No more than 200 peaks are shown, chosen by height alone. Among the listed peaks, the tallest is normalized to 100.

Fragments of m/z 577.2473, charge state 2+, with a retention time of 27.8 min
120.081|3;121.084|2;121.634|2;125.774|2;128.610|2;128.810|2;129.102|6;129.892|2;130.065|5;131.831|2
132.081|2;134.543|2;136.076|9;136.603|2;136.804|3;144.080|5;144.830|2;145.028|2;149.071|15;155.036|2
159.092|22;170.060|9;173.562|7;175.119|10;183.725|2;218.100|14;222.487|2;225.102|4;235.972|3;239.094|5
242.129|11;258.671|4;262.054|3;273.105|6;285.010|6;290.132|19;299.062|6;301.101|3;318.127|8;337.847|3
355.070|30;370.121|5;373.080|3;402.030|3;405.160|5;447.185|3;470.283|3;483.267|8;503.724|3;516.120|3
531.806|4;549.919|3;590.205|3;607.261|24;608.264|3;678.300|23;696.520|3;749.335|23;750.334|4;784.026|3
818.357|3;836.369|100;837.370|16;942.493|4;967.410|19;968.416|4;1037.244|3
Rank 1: WMSAAGSC[Carbamidomethyl]GAR (firm)
Modified residues: carbamidomethylation on C8 | Molecular formula: C46H72N16O15S2 | Monoisotopic mass: 1152.4804 Da | Mass error: -0.3 ppm | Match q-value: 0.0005 | Observed mass: 1152.480 Da | Order not shown by the fragments: G6-A10
Peak labels:
159.092: imm(W)
175.119: y1
290.132: a2
318.127: b2
405.160: b3
607.261: y6
608.264: y6 isotope
678.300: y7
749.335: y8
750.334: y8 isotope
818.357: y9-H2O
836.369: y9
837.370: y9 isotope
967.410: y10
968.416: y10 isotope

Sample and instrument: The protease used was trypsin. The mass spectrometer used for acquisition was Orbitrap Fusion.